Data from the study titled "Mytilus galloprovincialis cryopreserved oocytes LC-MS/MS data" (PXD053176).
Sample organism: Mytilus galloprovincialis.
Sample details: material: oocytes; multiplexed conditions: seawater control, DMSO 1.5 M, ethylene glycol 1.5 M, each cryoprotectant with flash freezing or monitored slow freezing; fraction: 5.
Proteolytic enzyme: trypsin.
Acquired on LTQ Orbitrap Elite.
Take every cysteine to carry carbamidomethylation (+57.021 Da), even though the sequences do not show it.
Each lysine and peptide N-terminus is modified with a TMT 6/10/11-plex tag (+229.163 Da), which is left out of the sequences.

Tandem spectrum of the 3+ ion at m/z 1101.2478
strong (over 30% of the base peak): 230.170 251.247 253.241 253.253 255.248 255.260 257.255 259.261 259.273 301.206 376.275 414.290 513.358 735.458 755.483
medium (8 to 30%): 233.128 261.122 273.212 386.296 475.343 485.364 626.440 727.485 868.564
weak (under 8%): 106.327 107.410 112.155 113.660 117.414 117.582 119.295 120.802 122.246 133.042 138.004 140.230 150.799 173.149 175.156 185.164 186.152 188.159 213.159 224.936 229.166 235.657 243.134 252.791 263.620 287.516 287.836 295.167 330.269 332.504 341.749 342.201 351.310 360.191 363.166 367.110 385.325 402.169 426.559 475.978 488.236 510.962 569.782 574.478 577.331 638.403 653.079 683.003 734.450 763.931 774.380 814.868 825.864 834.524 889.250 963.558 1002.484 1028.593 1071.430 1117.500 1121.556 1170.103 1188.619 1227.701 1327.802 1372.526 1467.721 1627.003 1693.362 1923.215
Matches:
1) ALVLEICCYDKDGEDVEVPYVK: 99%
Modifications: only the fixed ones
Molecular formula: C139[13C]12H240N29[15N]3O45S2
Error: -0.4 ppm
Bond coverage: 14 of 21
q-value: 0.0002
Protein's organism: Mytilus galloprovincialis
Measured neutral mass: 3300.722 Da
Residues whose order the peaks leave open: Y9-V16
Fragment assignments:
y1 376.275
y2 475.343
y3 638.403
y4 735.458
y5 834.524
y6 963.558
b1 301.206
b2 414.290
b3 513.358
b4 626.440
b5 755.483
b6 868.564
b7 1028.593
b8 1188.619
a1 273.212
a2 386.296
a3 485.364
a5 727.485
int VLE 342.201
int VPY 360.191
Imm-C(cam) 133.042
tag ion 230.170